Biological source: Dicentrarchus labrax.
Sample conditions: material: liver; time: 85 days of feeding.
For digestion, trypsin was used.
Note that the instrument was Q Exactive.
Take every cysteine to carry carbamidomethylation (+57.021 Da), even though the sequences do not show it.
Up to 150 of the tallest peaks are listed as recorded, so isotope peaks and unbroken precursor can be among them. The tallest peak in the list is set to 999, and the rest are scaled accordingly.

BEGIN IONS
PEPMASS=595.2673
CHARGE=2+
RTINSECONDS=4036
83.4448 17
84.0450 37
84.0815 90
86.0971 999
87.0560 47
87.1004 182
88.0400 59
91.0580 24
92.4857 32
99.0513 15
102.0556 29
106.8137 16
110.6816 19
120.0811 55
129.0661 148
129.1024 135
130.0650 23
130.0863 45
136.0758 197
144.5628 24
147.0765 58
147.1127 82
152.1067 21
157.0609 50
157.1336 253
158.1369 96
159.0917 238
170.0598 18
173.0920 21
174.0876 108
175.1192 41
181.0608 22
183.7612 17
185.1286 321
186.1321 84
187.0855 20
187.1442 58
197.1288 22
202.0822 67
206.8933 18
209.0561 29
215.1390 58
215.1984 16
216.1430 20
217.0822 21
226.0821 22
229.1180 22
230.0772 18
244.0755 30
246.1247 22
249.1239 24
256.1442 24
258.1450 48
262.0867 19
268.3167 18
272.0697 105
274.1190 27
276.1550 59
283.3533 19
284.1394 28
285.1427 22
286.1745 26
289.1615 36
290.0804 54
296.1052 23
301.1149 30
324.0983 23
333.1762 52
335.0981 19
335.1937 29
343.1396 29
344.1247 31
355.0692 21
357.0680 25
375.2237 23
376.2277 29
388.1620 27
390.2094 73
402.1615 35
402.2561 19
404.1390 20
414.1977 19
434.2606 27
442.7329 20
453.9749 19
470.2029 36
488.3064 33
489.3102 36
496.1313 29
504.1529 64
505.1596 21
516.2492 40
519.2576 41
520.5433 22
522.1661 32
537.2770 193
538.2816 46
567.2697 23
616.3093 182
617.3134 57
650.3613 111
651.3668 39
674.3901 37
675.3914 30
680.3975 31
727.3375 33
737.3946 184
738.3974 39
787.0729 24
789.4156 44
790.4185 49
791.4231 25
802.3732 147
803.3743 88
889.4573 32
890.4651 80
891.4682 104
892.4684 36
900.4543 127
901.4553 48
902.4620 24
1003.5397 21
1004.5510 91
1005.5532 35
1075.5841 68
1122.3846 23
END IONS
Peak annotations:
* 86.0971 = imm L/I
* 136.0758 = imm Y
* 537.2770 = y(4)
* 737.3946 = y(6)
* 87.1004 = imm L/I M+1
* 900.4543 = y(7)
* 650.3613 = y(5)
* 272.0697 = b(2)-18
* 390.2094 = y(3)
* 120.0811 = imm F
* 290.0804 = b(2)
* 901.4553 = y(7) M+1
* 87.0560 = imm N
* 538.2816 = y(4) M+1
* 175.1192 = y(1)
* 651.3668 = y(5) M+1
* 738.3974 = y(6) M+1
* 84.0450 = imm E-18
* 289.1615 = y(2)
* 522.1661 = b(4)-18
* 102.0556 = a(1)
* 902.4620 = y(7) M+2
* 262.0867 = a(2)
Sequence: ECYSLFTNR
Match probability: 99%
Formula: C51H76N14O17S
Matched intensity: 36%
Bonds covered: 7 of 8
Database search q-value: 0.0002